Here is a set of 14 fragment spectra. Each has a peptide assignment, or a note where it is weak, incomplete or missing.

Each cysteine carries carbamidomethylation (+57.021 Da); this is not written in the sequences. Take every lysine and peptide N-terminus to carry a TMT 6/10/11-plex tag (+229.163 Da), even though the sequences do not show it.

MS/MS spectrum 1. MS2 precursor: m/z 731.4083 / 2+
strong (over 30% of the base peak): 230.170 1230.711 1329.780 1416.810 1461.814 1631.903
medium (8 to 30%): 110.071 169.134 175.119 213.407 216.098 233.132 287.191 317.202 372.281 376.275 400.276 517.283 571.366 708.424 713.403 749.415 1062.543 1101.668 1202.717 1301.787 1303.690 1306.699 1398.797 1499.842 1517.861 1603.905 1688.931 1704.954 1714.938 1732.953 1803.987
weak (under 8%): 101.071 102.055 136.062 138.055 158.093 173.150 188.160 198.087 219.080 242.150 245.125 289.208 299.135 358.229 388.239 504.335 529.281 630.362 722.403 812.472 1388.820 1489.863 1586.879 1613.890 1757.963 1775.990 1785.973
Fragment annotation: 158.09 y1-NH3; 175.12 y1; 230.17 intact tag; 245.13 y2-NH3; 287.19 b1; 372.28 a2; 400.28 b2; 713.40 b5; 722.40 precursor-H2O^2+; 749.42 y7; 812.47 b6; 1062.54 y10; 1461.81 precursor
Sequences that fit:
1. GLPTDVSTTVSR, probability 80%
Precursor neutral mass: 1460.802 Da

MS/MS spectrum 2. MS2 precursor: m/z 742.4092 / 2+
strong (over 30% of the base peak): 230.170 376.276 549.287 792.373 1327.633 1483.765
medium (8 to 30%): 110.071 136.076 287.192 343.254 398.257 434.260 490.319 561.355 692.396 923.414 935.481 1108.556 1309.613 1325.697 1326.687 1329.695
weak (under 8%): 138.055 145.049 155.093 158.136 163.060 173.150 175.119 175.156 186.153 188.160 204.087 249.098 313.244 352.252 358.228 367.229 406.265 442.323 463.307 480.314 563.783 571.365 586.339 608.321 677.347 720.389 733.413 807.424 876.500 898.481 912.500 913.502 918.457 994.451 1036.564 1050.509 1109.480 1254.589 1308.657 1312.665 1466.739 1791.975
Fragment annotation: no ion series assigned
Sequences that fit: no peptide assigned
Precursor neutral mass: 1482.804 Da

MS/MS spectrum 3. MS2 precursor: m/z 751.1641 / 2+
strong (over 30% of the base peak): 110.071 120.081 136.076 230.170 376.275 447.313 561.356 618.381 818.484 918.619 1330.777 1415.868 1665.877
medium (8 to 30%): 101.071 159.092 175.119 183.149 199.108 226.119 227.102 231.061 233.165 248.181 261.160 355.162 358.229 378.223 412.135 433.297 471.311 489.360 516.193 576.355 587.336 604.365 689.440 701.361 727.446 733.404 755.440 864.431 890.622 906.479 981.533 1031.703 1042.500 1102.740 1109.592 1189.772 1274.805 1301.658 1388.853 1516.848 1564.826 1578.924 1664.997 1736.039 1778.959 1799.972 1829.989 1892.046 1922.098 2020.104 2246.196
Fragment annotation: no ion series assigned
Sequences that fit: not identified
Precursor neutral mass: 1500.314 Da

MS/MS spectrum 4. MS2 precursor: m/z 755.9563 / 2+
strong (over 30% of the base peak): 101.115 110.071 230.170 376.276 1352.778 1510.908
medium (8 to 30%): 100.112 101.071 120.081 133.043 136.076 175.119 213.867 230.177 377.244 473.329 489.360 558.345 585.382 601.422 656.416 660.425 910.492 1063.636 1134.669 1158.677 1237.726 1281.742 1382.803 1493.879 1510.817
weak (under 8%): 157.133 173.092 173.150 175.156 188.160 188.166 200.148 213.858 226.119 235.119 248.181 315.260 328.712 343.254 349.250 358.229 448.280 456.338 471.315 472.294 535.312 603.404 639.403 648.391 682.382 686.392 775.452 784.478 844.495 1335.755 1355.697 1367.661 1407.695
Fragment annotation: no ion series assigned
Sequences that fit: no confident match
Precursor neutral mass: 1509.898 Da

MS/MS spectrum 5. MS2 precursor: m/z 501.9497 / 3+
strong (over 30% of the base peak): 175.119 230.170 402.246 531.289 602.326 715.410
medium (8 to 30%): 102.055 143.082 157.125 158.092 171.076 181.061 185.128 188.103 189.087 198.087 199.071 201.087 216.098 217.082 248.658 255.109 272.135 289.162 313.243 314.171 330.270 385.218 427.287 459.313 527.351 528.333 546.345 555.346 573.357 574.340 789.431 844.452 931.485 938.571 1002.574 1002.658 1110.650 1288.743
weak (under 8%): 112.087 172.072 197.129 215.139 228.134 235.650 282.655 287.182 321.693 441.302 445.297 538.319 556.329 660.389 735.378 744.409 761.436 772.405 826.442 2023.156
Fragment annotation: no ion series assigned
Sequences that fit: no confident match
Precursor neutral mass: 1502.827 Da

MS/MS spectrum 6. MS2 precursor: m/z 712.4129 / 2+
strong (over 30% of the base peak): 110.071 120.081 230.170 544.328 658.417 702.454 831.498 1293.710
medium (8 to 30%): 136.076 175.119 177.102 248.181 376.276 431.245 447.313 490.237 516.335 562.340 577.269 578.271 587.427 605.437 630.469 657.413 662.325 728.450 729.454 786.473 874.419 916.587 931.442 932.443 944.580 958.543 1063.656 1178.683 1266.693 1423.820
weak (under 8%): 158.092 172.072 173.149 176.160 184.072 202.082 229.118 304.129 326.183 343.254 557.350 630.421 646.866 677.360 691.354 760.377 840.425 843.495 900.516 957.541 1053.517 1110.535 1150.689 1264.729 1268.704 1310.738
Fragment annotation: no ion series assigned
Sequences that fit: unidentified
Precursor neutral mass: 1422.811 Da

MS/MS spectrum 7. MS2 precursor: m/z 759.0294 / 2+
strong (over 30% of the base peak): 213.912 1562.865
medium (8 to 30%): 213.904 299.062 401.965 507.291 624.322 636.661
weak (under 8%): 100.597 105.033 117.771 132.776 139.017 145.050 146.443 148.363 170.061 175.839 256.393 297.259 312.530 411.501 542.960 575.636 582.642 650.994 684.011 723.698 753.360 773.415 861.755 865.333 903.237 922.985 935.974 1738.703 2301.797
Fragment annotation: no ion series assigned
Sequences that fit: unassigned
Precursor neutral mass: 1516.044 Da

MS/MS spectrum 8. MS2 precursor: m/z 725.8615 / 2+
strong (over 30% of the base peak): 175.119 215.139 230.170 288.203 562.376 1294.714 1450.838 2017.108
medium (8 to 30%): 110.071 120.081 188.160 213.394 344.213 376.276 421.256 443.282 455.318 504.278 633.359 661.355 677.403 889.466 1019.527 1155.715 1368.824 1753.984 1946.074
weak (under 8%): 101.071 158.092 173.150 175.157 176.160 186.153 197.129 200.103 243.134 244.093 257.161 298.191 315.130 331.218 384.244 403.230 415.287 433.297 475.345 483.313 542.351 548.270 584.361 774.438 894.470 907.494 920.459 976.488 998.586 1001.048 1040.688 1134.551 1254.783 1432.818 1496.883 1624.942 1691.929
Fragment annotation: no ion series assigned
Sequences that fit: unknown
Precursor neutral mass: 1449.708 Da

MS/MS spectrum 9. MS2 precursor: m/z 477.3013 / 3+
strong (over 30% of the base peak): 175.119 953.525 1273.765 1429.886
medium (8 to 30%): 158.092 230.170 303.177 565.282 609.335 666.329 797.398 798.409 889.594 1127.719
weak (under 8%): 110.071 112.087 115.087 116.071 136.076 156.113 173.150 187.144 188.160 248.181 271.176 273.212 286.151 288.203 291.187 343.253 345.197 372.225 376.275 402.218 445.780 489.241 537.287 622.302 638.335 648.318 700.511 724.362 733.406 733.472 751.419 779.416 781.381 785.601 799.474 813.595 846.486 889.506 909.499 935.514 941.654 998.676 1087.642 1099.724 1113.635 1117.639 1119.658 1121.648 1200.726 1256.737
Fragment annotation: 112.09 immonium R-NH3; 158.09 y1-NH3; 175.12 y1; 230.17 intact tag; 286.15 y2-NH3; 303.18 y2; 343.25 b1; 489.24 y4; 700.51 b2; 785.60 a3; 813.60 b3; 941.65 b4; 998.68 b5; 1087.64 y7; 1099.72 a6; 1127.72 b6; 1429.89 precursor
Sequences that fit:
1. LKIQGEQR, probability 95%
PTMs: only the fixed ones
Precursor neutral mass: 1428.882 Da

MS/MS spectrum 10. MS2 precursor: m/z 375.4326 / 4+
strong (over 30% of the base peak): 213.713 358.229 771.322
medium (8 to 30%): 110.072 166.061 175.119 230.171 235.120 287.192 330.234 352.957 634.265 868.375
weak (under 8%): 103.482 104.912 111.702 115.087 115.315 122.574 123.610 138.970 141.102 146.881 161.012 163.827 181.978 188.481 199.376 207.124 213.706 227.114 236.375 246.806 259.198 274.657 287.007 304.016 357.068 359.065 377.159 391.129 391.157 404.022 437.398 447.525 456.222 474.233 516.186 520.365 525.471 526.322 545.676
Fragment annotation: no ion series assigned
Sequences that fit: none found
Precursor neutral mass: 1497.701 Da

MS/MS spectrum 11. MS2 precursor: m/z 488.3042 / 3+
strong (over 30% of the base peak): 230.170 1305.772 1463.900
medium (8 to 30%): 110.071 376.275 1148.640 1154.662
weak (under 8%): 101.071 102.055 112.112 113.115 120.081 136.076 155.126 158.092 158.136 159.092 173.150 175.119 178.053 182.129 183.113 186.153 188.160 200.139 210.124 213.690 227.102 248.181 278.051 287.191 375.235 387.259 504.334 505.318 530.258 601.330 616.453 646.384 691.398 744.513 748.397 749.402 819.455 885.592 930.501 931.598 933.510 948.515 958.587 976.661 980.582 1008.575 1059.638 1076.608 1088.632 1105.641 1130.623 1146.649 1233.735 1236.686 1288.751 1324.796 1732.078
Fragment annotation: 102.06 immonium E; 159.09 immonium W; 230.17 intact tag; 287.19 b1; 376.28 y1; 505.32 y2; 616.45 a2; 691.40 y3; 819.46 y5; 958.59 b5
Sequences that fit:
1. GKGAWEK, probability 85%
PTMs: only the fixed ones
Precursor neutral mass: 1461.891 Da

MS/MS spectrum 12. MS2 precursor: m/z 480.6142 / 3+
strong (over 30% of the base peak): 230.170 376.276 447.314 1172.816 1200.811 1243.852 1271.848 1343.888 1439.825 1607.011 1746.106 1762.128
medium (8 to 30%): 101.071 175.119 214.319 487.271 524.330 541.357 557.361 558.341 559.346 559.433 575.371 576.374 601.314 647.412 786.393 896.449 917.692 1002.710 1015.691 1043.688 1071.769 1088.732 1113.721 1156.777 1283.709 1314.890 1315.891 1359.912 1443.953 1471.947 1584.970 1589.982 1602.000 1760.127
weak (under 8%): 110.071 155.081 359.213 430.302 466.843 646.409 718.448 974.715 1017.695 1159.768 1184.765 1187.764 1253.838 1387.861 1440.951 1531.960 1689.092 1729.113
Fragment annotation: no ion series assigned
Sequences that fit: no confident match
Precursor neutral mass: 1438.821 Da

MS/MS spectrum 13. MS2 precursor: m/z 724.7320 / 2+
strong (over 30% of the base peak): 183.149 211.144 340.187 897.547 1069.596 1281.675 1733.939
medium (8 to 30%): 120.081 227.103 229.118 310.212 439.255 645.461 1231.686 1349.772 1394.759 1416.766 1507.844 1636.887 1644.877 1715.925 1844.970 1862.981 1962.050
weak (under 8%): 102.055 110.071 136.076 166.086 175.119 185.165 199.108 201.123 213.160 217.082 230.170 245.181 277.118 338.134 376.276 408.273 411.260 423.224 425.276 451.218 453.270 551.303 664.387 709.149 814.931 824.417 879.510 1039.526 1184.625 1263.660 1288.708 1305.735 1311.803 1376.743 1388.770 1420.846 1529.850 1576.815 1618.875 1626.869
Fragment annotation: no ion series assigned
Sequences that fit: no peptide assigned
Precursor neutral mass: 1447.449 Da

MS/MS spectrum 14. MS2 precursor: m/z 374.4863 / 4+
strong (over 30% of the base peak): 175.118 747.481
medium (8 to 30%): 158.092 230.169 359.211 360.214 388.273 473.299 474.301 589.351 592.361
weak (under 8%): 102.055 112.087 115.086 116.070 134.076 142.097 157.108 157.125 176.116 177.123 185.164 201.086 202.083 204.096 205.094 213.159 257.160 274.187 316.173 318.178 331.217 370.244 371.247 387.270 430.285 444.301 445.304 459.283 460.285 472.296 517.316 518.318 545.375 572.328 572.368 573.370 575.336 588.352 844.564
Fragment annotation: no ion series assigned
Sequences that fit: no reliable match
Precursor neutral mass: 1493.916 Da

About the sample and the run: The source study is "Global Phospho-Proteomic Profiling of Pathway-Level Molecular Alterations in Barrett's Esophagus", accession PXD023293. Sample origin: Homo sapiens. The proteins had been digested by trypsin. Instrument = Q Exactive HF-X. Processing: isotope clusters collapsed and converted to charge 1; other peaks left as measured.